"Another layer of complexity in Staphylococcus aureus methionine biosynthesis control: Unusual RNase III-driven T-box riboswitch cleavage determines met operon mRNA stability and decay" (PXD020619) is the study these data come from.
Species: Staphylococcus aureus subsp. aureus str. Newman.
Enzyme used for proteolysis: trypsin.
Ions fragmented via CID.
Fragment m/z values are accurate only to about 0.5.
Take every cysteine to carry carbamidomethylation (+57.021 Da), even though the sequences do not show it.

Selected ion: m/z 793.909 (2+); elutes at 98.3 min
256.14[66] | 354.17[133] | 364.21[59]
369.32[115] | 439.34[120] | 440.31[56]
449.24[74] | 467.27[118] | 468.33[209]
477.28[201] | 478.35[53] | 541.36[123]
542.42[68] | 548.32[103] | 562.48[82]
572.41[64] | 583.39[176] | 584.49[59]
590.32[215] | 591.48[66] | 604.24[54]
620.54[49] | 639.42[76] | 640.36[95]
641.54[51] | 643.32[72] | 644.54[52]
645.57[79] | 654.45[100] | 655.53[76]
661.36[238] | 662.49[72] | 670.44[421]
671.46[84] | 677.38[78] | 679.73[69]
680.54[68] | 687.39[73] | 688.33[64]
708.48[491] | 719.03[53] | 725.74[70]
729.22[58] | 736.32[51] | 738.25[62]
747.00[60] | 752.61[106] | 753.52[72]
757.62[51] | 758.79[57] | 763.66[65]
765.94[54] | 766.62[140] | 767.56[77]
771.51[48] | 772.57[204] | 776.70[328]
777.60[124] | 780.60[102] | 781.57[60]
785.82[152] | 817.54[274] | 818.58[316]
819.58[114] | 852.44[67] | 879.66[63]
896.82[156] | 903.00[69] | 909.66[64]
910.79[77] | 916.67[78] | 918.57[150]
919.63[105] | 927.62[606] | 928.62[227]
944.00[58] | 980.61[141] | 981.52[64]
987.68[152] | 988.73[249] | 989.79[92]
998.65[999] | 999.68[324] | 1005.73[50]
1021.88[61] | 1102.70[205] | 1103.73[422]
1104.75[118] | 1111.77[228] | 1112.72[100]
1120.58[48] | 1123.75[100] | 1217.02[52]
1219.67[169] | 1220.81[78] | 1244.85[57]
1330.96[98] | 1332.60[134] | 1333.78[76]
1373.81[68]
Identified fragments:
y5: 541.36
y6: 654.45
y7: 817.54
y9: 987.68
y10: 1102.70
b10: 1103.73
b3-H2O: 354.17
b4-NH3: 468.33
b5-NH3: 583.39
b6-H2O: 639.42
b6-NH3: 640.36
a5: 572.41
b4-H2O or y4-NH3: 467.27
prec-NH3 2+: 785.82
b5-NH3 iso1: 584.49
b6-NH3 iso1: 641.54
b10 iso1: 1104.75
Proposed sequence: EQNIDGIYLGTIDK(+8.01), near certain
Modified residues: a heavy SILAC label on K14 | Formula: C63[13C]6H111N15[15N]2O25 | Theoretical neutral mass: 1585.8079 Da | Explained intensity: 19% | Bonds covered: 6 of 13 | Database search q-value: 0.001 | From protein: Acetyltransferase, GNAT family protein (NWMN_2468, A0A0H3KIZ5) | Protein positions: 108-121 | Protein's organism: Staphylococcus aureus | Observed mass: 1585.803 Da | Order not shown by the fragments: E1-I4, G6-I7, T11-K14